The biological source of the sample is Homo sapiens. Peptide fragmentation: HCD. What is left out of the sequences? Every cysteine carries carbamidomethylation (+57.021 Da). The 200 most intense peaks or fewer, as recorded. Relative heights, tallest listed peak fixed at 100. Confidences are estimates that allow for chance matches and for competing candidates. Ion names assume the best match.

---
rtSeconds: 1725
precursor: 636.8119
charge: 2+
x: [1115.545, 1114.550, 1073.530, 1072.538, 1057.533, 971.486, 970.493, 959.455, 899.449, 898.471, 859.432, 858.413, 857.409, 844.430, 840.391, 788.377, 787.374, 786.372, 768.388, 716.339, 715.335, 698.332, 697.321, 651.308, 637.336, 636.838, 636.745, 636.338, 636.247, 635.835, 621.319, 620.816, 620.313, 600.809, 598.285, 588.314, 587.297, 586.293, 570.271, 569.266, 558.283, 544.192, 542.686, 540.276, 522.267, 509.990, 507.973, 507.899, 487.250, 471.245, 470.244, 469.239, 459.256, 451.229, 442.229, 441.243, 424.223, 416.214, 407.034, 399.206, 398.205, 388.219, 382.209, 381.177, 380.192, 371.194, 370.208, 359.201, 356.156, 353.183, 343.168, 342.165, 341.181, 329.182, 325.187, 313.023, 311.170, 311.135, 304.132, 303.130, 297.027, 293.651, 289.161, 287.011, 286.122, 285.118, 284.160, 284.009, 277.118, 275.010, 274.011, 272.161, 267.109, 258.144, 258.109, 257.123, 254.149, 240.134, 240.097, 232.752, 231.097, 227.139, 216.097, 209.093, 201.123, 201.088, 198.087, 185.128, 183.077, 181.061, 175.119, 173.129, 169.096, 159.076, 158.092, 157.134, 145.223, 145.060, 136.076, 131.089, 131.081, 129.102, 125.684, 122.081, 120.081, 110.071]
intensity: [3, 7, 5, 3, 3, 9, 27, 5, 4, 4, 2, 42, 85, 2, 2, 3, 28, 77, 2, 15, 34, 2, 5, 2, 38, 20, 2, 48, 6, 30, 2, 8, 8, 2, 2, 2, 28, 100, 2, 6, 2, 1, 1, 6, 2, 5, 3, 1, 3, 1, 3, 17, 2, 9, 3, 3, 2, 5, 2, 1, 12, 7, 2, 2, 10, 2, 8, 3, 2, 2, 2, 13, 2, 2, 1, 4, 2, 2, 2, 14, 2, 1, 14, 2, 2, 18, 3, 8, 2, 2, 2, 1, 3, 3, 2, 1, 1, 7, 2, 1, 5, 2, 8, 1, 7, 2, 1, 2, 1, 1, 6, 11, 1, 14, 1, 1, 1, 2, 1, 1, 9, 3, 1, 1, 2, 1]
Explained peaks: 175.12: y1 +R; 289.16: y2 +N; 586.29: y5 +PAE; 715.34: y6 +E; 786.37: y7 +A; 857.41: y8 +A; 970.49: y9 +L; 1057.53: y10 +S; 1114.55: y11 +G; 159.08: b2 +SA; 216.10: b3 +G; 303.13: b4 +S; 416.21: b5 +L; 487.25: b6 +A; 558.28: b7 +A; 158.09: y1-NH3; 569.27: y5-NH3; 697.32: y6-H2O; 198.09: b3-H2O; 285.12: b4-H2O; 398.21: b5-H2O; 469.24: b6-H2O; 540.28: b7-H2O; 131.08: a2; 388.22: a5; 459.26: a6; 145.06: int GS; 157.13: int LA-CO; 169.10: int PA; 173.13: int SL-CO; 183.08: int AE-H2O; 185.13: int LA; 201.09: int AE; 201.12: int SL; 240.13: int GSL-H2O; 254.15: int SLA-H2O; 258.14: int GSL; 272.16: int SLA; 329.18: int AGSL; 286.12: b4-H2O+i; 304.13: b4+i; 399.21: b5-H2O+i; 470.24: b6-H2O+i; 471.25: b6-H2O+2i; 570.27: y5-NH3+i; 587.30: y5+i; 716.34: y6+i; 787.37: y7+i; 788.38: y7+2i; 858.41: y8+i; 1115.55: y11+i
Best hit: SAGSLAAEPAENR
Estimated confidence: 99%
Mass error: -1.1 ppm | Intensity explained: 65% | Organism: Homo sapiens | Precursor neutral mass: 1271.609 Da | Order not shown by the fragments: S1-A2, P9-E11